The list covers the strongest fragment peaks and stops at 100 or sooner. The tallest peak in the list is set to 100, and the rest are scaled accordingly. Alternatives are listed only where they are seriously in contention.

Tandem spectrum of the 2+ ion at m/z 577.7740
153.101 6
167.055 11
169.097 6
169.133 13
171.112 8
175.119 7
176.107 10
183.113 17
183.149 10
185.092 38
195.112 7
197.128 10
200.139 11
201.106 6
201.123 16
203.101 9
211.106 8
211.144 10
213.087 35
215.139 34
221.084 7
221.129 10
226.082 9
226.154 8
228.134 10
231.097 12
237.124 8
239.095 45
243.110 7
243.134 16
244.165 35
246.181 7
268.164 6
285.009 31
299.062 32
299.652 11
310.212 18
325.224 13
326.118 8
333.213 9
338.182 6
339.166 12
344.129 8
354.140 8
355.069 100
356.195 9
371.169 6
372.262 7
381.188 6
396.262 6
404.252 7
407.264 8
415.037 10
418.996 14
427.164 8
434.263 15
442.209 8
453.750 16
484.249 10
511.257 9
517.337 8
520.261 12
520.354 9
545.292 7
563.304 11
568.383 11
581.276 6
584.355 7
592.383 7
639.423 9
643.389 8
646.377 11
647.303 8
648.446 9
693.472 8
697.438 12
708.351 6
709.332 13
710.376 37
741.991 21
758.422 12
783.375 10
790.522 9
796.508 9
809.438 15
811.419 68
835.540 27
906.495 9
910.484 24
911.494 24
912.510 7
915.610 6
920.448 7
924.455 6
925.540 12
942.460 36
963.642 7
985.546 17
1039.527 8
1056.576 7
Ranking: {"DPMTFETSVK": 0.99}
Molecular formula: C50H79N11O18S; Intensity explained: 23%; From protein: Sulfide dehydrogenase, flavoprotein subunit (fccB', O66600); Residues: 302-311; Organism: Aquifex aeolicus
Annotated peaks: a2 = 185.09, b2 = 213.09, y2 = 246.18, b3-18 = 326.12, y3 = 333.21, b3 = 344.13, b4-18 = 427.16, y4 = 434.26, y9-18(2+) = 511.26, y9(2+) = 520.26, y5-18 = 545.29, y5 = 563.30, y6 = 710.38, y7 = 811.42, y8-18 = 924.46, y8 = 942.46

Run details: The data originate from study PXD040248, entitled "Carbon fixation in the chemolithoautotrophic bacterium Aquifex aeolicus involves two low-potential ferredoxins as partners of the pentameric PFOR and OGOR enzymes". The origin of the sample is Aquifex aeolicus. The sample: strain: VF5; material: cells; medium: SME mineral medium with thiosulfate under H2/CO2; time: late exponential phase; extract: total protein extract (5% SDS), S-Trap digestion. Digestion enzyme: trypsin. Mass spectrometer: Q Exactive. Fragmentation method: HCD.